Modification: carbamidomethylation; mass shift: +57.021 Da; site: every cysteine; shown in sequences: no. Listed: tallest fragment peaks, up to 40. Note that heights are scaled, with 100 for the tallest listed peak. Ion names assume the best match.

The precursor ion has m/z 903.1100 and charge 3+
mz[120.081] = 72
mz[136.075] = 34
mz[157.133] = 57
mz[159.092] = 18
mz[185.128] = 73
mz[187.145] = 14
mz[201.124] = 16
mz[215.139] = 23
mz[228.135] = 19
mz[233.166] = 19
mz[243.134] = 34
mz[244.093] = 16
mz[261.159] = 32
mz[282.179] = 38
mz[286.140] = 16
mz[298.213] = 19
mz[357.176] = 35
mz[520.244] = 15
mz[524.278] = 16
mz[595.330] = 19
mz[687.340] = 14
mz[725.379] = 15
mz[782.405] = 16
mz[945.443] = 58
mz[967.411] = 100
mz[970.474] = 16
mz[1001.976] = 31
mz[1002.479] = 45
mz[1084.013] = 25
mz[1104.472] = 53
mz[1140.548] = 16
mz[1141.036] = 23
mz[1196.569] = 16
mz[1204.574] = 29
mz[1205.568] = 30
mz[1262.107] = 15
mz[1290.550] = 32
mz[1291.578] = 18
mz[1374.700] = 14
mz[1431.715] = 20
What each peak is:
y7 967.411
y8 +H 1104.472
y9 +W 1290.550
y16(2+) 1002.479
y17(2+) +Y 1084.013
y18(2+) +N 1141.036
y19(2+) +E 1205.568
y20(2+) +L 1262.107
b2 +AI 185.128
b3 +L 298.213
y19-18(2+) 1196.569
b5-17 524.278
b6-17 687.340
a2 157.133
internal TL-28 187.145
internal IS 201.124
internal TL 215.139
internal LE 243.134
internal EN 244.093
internal LEN 357.176
internal LENY 520.244
immonium F 120.081
immonium Y 136.075
immonium W 159.092
Likeliest peptide: AILENYISALN(deam)TLWHPECFVCR, low; AILEN(deam)YISALNTLWHPECFVCR, very low; AILENYISALNTLWHPECFVCR selected as M+1, very low
Source protein: Paxillin (PXN, P49023)
Location: 482-503
Precursor neutral mass: 2706.308 Da

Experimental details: Sample: Homo sapiens. Sample conditions: strain: RPE-1; material: cells; time: 32 h chase. Digest: trypsin. Method used for fragmentation: HCD.